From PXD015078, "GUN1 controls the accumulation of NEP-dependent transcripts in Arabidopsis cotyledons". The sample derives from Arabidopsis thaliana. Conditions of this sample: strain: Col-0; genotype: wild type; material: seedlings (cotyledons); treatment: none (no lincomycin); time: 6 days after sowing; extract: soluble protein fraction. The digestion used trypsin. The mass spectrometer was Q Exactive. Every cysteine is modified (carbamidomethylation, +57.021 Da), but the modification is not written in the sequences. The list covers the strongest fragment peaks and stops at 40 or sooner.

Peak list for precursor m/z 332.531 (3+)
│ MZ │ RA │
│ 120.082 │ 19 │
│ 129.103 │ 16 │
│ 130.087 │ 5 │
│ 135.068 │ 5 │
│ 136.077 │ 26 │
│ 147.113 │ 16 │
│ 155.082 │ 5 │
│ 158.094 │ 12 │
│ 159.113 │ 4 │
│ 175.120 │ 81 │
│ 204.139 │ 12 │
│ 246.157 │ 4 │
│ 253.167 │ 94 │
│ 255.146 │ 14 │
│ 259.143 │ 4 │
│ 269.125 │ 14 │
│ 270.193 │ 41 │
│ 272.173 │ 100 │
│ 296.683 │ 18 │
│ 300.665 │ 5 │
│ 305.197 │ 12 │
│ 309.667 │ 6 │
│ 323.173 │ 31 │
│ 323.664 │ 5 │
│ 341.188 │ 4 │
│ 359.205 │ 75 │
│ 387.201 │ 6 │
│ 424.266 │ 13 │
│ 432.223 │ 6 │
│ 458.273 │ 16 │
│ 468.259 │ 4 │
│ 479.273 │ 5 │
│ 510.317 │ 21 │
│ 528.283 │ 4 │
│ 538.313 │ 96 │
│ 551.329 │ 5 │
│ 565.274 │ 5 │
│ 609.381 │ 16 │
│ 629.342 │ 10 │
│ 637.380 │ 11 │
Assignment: LRPGNVSPR, 99%
Modified residues: none
Formula: C42H74N16O12
Share of listed intensity explained: 73%
Bond coverage: 7 of 8
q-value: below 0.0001
Stretches of unproven order: L1-R2
Labelled peaks:
m/z 155.08: int PG
m/z 158.09: y1-NH3
m/z 175.12: y1
m/z 253.17: b2-NH3
m/z 255.15: y2-NH3
m/z 269.13: int PGN
m/z 270.19: b2
m/z 272.17: y2
m/z 359.21: y3
m/z 424.27: b4
m/z 458.27: y4
m/z 510.32: a5
m/z 538.31: b5
m/z 609.38: a6
m/z 629.34: y6
m/z 637.38: b6